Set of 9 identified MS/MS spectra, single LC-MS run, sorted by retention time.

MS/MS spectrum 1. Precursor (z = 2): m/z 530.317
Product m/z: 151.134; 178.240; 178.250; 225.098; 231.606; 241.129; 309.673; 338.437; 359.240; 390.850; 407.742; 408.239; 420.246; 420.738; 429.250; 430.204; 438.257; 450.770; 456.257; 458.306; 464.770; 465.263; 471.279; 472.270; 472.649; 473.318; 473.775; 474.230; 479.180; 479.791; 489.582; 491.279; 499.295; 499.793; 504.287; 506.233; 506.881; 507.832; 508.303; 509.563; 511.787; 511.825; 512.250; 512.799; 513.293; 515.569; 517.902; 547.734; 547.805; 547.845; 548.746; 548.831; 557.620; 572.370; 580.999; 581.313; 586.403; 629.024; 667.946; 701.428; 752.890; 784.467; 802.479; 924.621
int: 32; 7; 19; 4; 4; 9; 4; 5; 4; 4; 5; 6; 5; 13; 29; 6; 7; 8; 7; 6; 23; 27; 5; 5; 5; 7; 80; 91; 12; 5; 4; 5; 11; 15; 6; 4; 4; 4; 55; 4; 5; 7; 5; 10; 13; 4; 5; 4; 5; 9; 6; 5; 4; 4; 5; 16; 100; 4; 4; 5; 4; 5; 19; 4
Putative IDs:
#1 TRTDKVRAL [confident]
Peak identities:
ion	m/z
b2-17	241.129
y3	359.240
b7-18^2	420.246
b7-17^2	420.738
b7^2	429.250
b8-17^2	456.257
y4	458.306
b8^2	464.770
y8-17^2	471.279
b4	474.230
y8^2	479.791
internal DKVR	499.295
y5	586.403
y6	701.428
y7-18	784.467
y7	802.479

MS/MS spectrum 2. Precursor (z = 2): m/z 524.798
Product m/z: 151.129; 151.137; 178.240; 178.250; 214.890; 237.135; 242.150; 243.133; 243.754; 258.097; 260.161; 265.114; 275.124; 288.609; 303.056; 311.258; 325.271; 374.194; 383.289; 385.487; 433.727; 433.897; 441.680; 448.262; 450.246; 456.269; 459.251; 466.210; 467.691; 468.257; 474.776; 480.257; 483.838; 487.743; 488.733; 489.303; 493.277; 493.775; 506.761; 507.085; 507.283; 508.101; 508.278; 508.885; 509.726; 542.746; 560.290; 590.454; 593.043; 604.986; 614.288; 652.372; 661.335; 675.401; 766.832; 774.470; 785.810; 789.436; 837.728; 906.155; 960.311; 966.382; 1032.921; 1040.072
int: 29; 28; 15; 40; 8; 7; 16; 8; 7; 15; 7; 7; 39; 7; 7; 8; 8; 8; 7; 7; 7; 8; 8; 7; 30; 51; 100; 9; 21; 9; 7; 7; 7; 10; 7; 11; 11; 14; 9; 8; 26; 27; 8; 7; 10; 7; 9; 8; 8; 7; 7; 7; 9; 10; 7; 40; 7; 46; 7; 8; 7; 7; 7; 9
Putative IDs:
#1 HHVSVTKQL [confident]
Protein's organism: Homo sapiens
Peak identities:
ion	m/z
internal HV	237.135
y2-18	242.150
y2-17	243.133
y2	260.161
b2	275.124
b3	374.194
b8-18^2	450.246
y8^2	456.269
b8^2	459.251
y4	489.303
b5	560.290
b6	661.335
y6	675.401
y7	774.470
b7	789.436

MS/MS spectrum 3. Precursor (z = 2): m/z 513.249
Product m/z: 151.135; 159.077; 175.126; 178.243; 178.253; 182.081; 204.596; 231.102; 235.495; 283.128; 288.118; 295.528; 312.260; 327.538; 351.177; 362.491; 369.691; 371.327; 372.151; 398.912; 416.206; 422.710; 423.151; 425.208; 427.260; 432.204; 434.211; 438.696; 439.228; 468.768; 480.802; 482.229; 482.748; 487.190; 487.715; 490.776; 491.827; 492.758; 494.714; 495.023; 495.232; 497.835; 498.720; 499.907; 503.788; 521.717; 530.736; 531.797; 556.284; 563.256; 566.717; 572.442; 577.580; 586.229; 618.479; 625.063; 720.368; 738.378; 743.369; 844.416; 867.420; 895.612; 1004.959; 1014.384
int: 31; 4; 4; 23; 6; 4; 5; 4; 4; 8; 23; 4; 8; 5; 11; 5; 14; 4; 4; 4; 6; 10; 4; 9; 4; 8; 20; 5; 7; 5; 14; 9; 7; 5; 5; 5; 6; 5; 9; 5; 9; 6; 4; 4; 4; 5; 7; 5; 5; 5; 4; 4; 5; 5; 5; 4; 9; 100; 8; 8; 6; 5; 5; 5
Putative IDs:
#1 SAEPTTRTY [confident]
Protein's organism: Homo sapiens
Peak identities:
ion	m/z
b2	159.077
y1	182.081
y2	283.128
b3	288.118
y6^2	369.691
b8^2	422.710
y7-18^2	425.208
y7^2	434.211
y3	439.228
y6-18	720.368
y6	738.378
b7	743.369
b8	844.416
y7	867.420

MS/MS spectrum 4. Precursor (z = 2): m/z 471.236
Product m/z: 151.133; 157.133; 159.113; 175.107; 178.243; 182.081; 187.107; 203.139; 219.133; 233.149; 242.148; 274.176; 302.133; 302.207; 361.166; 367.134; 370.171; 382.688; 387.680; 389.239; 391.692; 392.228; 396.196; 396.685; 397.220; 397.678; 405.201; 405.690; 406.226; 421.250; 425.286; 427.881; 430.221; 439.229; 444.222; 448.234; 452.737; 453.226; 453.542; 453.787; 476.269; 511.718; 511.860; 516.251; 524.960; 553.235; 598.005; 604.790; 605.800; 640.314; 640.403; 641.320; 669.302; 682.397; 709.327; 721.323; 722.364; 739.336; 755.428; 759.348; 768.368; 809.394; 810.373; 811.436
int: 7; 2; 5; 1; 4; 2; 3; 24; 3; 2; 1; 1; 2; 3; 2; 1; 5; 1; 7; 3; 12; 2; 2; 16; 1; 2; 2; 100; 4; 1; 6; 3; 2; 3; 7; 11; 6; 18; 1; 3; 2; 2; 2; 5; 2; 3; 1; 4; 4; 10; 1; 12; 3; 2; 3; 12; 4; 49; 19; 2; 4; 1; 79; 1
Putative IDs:
#1 DHNVSSVAI [confident]
Protein's organism: Homo sapiens
Peak identities:
ion	m/z
internal VS-28	159.113
internal VS	187.107
y2	203.139
y3	302.207
b7-18^2	361.166
b3	367.134
b7^2	370.171
y4	389.239
b8-18^2	396.685
b8^2	405.690
y5	476.269
b5	553.235
b7-18	721.323
b7	739.336
b8	810.373

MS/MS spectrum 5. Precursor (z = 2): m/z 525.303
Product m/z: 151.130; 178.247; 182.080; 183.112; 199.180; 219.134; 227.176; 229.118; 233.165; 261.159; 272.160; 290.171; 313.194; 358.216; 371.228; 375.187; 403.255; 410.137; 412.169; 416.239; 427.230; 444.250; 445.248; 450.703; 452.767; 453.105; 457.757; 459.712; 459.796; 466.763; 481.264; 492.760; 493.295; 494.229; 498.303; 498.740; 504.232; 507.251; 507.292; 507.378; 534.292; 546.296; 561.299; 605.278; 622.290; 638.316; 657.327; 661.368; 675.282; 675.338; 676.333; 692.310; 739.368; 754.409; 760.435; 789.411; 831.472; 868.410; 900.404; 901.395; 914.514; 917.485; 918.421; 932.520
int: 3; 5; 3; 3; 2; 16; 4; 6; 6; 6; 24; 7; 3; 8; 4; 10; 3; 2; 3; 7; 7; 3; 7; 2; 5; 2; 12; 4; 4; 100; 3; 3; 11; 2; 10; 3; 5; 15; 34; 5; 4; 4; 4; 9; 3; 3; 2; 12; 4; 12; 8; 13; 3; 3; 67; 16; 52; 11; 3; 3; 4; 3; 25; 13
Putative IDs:
#1 RLLDYVATV [confident]
Protein's organism: Homo sapiens
Peak identities:
ion	m/z
internal LL-28	199.180
y2	219.134
internal LL	227.176
internal LD	229.118
y3-18	272.160
y3	290.171
y4-18	371.228
b7^2	416.239
b8-18^2	457.757
b8^2	466.763
b4	498.303
y5-18	534.292
b5	661.368
b6	760.435
b7	831.472
b8-18	914.514
b8	932.520

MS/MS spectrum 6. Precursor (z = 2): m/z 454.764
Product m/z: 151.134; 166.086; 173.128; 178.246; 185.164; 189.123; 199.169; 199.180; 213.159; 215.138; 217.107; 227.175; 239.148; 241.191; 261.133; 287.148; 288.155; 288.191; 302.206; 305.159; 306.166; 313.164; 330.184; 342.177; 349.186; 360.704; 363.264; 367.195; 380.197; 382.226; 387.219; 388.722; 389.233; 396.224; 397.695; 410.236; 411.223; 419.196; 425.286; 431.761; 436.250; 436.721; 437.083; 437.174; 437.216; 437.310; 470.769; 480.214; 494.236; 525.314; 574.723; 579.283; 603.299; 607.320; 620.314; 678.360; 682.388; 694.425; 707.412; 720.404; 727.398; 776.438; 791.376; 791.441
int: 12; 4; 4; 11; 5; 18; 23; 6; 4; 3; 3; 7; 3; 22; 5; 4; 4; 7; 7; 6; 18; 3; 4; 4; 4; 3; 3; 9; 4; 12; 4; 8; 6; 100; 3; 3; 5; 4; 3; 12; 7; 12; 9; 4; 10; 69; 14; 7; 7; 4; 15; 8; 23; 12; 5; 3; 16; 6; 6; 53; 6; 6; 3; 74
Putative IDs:
#1 DHIGALLAV [confident]
Protein's organism: Homo sapiens
Peak identities:
ion	m/z
y2	189.123
y3	302.206
b7^2	360.704
b8-18^2	387.219
b8^2	396.224
b5	494.236
b6	607.320
b7	720.404
b8	791.441

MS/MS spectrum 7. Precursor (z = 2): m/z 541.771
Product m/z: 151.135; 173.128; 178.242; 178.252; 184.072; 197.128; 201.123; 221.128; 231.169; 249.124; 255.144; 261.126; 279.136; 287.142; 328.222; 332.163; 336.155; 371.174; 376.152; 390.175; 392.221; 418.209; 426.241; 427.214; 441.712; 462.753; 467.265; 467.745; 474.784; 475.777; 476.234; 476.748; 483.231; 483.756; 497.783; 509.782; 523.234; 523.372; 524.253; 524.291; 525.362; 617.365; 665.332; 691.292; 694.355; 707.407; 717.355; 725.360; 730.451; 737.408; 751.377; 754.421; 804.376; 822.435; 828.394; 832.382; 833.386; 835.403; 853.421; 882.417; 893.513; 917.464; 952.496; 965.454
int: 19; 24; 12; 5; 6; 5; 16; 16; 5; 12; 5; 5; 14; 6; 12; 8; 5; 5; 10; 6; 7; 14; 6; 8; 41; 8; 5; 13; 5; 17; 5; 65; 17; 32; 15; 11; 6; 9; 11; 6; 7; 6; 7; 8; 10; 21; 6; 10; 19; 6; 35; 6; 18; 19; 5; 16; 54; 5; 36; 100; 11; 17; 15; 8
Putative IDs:
#1 SIMGYLYHV [confident]
Protein's organism: Homo sapiens
Peak identities:
ion	m/z
a2	173.128
b2	201.123
y2	255.144
b3	332.163
b4-18	371.174
y3	418.209
y7^2	441.712
b8^2	483.231
b6	665.332
y5	694.355
y6	751.377
b7	828.394
y7	882.417
b8	965.454

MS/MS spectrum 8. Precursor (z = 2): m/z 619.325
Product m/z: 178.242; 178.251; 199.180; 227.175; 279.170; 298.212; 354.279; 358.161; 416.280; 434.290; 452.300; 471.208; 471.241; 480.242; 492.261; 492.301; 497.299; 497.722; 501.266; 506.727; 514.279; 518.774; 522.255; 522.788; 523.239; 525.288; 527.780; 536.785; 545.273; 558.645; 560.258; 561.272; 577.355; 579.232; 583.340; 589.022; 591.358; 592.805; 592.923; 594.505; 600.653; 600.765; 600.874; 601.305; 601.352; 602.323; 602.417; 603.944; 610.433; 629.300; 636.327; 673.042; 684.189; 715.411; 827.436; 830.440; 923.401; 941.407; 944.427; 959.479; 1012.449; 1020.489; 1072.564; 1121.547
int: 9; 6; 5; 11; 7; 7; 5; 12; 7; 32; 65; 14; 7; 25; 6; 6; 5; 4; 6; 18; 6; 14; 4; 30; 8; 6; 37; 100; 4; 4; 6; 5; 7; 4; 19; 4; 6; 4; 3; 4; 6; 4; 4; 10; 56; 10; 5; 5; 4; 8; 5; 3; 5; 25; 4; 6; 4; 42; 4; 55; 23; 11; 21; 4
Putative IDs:
#1 SRASSIIDELF [confident]
Protein's organism: Homo sapiens
Peak identities:
ion	m/z
y2	279.170
internal IDE	358.161
b9-18^2	471.241
b9^2	480.242
y4	523.239
b10-18^2	527.780
b10^2	536.785
b6	602.323
y5	636.327
b7	715.411
b8	830.440
b9	959.479
b10	1072.564

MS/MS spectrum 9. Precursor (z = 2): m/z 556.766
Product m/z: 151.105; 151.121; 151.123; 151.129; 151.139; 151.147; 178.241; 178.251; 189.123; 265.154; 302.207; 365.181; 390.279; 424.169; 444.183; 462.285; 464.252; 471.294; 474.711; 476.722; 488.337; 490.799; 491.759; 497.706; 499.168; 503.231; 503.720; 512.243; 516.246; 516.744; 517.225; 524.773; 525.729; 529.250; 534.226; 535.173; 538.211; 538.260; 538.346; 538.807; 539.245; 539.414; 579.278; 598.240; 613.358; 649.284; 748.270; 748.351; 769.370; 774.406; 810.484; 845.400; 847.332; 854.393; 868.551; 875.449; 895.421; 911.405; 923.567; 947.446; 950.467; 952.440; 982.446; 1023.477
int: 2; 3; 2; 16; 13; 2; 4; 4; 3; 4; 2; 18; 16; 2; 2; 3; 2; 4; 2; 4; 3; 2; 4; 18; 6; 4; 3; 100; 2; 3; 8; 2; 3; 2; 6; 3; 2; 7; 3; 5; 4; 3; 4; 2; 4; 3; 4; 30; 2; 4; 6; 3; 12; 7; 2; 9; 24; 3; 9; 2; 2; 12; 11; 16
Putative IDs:
#1 FLGDTDVFGAA [confident]
Peak identities:
ion	m/z
y4	365.181
y5	464.252
b5-18	516.246
y6	579.278
b6	649.284
b7	748.351
b8	895.421
y10-18	947.446
b9	952.440
b10	1023.477

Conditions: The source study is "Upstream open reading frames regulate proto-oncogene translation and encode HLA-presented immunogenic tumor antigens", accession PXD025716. The sample under study is from Homo sapiens. The peptides under study were measured in the absence of a protease digestion step. The data were collected using CID fragmentation.